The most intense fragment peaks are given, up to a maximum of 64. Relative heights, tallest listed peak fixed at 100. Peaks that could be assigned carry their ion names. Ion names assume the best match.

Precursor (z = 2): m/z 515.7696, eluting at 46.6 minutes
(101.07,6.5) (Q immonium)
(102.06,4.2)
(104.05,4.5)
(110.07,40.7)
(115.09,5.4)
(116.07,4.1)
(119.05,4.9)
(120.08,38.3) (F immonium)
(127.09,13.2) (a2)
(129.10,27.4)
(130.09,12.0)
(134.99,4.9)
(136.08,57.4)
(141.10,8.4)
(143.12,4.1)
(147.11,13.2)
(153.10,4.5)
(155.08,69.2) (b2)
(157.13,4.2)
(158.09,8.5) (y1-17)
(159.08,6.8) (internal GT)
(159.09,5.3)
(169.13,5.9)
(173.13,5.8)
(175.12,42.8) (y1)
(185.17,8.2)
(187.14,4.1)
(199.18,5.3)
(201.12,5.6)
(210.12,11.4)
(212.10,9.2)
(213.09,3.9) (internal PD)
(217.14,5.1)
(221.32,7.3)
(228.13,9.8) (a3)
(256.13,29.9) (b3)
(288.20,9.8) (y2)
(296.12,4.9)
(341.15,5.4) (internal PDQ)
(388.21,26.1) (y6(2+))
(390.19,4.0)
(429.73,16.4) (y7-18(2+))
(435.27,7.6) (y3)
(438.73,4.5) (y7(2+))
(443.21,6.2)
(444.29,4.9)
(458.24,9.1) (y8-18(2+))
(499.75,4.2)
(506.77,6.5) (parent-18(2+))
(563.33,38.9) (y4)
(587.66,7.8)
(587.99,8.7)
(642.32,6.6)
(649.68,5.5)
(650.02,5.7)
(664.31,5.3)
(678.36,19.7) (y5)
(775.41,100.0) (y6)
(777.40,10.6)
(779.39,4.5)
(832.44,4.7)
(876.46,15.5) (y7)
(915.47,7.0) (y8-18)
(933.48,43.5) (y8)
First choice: PGTPDQFLR
Est. probability: 0.99
Close rivals: none
Mods: none; Monoisotopic mass: 1029.5243 Da; Precursor error: +0.3 ppm; Bond coverage: 8 of 8; Species: Homo sapiens; Stretches of unproven order: none

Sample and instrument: The sample was prepared from Homo sapiens. Conditions of this sample: material: bladder tissue; method: LC-MS/MS, Q Exactive HF. MS2 fragmentation method: HCD.